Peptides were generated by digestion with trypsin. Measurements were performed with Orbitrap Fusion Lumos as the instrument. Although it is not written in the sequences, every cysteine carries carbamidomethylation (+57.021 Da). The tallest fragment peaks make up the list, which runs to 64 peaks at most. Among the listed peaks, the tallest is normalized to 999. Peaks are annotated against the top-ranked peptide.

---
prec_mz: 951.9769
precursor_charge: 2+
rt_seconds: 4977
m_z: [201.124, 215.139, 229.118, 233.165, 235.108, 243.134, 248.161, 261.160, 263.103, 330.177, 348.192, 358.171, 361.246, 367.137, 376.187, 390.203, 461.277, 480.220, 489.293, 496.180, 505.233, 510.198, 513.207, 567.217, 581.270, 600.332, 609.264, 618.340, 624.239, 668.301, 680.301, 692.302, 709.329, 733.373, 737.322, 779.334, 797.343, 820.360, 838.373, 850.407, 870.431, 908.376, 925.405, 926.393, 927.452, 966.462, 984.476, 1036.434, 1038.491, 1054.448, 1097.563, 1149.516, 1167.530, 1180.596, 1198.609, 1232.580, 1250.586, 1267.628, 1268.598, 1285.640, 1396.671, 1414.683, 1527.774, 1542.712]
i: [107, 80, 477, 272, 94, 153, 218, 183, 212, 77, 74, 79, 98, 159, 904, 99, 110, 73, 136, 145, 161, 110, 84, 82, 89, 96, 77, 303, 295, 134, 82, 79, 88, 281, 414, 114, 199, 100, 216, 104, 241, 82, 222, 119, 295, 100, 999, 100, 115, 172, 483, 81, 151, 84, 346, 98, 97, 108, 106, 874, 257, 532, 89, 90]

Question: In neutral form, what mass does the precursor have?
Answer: The expression (m/z − 1.00728) × 2 evaluates to 1901.939 Da.

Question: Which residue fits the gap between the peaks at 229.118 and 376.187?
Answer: Taking the difference yields 147.069, in agreement with phenylalanine (F), residue mass 147.068.

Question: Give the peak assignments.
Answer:
y2 +TK: 248.161
y3 +L: 361.246
y6 +DEQ: 733.373
y7 +H: 870.431
y8 +G: 927.452
y9 +G: 984.476
y10 +L: 1097.563
y11 +T: 1198.609
y12 +S: 1285.640
y13 +E: 1414.683
y14 +L: 1527.774
b2 +LD: 229.118
b3 +F: 376.187
b14: 1542.712
y5-H2O: 600.332
y9-H2O: 966.462
y11-H2O: 1180.596
y12-H2O: 1267.628
y13-H2O: 1396.671
a2: 201.124
a3: 348.192
internal TL: 215.139
internal FL-CO: 233.165
internal DF-CO: 235.108
internal LE: 243.134
internal FL: 261.160
internal DF: 263.103
internal GGHD: 367.137
internal FLE: 390.203
internal DFLE: 505.233
internal HDEQ: 510.198

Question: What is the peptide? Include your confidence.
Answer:
1) LDFLESTLGGHDEQLTK [almost certain, 99%]

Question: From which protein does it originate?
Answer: DUF4795 domain-containing protein (g.27942, A0A1B6GVF0, Cuerna arida), residues 169 to 185.

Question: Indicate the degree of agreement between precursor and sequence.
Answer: Theoretical m/z 951.9758; mass error +1.1 ppm.

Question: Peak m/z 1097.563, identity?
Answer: m/z 1097.563 is identified as y10, representing the last 10 residues (LGGHDEQLTK), charge 1+.

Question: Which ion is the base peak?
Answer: The signal at m/z 984.476 corresponds to y9, namely the last 9 residues (GGHDEQLTK), charge 1+.